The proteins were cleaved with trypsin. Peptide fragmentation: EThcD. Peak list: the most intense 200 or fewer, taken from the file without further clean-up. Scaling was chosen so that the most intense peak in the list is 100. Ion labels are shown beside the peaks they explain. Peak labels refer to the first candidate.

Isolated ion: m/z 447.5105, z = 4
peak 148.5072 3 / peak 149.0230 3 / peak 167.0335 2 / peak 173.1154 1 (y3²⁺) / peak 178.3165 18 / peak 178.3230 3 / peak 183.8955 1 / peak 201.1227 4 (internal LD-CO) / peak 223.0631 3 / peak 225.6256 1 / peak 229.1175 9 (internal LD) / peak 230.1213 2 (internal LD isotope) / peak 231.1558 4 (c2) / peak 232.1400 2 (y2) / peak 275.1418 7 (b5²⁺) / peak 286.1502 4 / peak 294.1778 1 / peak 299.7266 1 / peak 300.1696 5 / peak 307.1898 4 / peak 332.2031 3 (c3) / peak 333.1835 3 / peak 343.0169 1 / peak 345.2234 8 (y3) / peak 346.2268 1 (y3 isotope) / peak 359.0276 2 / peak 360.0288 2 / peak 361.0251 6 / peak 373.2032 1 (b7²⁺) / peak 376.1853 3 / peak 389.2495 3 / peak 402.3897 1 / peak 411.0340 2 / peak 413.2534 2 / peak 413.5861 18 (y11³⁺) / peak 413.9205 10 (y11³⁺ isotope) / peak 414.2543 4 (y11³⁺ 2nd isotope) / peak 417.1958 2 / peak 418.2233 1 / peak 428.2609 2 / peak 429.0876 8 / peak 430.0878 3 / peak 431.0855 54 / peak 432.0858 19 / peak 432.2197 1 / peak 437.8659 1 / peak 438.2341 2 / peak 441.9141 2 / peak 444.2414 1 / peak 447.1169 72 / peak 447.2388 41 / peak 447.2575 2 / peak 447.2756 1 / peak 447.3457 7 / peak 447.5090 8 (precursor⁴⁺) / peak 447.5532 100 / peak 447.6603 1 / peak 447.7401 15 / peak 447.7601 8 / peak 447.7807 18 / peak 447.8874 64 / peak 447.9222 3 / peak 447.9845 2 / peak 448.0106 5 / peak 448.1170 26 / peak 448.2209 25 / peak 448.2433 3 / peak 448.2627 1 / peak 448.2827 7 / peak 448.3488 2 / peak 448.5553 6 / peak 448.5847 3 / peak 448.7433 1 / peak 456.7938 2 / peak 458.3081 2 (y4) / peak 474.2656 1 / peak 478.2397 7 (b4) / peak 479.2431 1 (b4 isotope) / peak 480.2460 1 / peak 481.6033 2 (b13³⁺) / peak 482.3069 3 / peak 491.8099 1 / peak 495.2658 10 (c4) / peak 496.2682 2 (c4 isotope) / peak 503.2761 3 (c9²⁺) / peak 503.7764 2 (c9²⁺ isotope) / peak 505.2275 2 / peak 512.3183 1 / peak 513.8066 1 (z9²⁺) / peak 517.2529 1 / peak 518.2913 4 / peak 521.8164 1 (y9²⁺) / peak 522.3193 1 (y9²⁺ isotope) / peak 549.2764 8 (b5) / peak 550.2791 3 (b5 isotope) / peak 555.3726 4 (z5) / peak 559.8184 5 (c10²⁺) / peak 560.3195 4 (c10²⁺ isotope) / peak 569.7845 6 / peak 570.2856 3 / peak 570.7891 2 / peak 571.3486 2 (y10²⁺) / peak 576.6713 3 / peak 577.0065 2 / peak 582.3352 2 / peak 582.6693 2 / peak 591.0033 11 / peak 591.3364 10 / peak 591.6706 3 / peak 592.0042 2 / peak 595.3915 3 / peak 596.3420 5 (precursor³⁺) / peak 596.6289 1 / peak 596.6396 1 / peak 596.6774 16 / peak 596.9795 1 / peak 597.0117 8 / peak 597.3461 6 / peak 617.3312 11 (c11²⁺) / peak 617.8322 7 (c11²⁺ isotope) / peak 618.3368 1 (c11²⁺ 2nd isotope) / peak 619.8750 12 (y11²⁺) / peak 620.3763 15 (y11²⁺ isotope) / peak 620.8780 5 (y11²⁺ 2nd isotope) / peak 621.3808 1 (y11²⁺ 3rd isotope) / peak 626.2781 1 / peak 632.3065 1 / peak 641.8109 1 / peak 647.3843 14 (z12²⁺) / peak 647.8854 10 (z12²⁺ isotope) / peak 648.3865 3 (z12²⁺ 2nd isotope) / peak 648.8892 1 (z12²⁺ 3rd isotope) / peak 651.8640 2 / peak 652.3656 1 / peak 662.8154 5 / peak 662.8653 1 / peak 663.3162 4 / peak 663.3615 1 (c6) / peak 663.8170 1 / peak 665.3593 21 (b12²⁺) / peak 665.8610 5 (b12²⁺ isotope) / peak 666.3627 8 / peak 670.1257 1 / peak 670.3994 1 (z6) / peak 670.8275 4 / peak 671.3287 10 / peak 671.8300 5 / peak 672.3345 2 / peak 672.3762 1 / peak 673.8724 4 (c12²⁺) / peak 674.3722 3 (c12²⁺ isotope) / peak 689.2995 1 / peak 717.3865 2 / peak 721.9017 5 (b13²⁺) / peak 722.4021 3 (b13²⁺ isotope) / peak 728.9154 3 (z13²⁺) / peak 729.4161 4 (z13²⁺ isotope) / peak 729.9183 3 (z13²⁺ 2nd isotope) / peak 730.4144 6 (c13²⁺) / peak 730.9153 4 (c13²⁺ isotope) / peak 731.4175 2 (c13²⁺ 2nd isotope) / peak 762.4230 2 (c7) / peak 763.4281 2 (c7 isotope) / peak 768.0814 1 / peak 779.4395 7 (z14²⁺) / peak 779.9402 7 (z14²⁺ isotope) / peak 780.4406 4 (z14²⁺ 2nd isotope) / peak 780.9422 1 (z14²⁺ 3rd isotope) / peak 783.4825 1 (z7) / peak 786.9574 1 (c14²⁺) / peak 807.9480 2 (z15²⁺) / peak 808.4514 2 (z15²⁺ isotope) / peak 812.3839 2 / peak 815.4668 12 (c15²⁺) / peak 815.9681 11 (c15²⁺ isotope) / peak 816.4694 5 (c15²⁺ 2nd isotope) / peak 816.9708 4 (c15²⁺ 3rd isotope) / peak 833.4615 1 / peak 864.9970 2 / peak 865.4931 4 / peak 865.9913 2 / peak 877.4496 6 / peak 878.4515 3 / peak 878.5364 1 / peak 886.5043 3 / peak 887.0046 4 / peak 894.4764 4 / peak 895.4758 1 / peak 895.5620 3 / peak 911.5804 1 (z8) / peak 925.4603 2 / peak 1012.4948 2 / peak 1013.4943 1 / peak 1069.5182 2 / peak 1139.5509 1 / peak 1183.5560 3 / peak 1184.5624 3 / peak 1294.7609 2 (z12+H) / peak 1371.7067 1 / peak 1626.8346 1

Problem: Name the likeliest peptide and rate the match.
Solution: RGTYAPVDKLDLILGR
Est. probability: 99%

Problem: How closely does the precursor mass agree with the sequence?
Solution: Error in ppm: +1.6 (calculated m/z 447.5098).

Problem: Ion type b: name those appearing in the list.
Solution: b4, b5, b7, b12 and b13.

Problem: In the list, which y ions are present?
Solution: y2, y3, y4, y9, y10 and y11.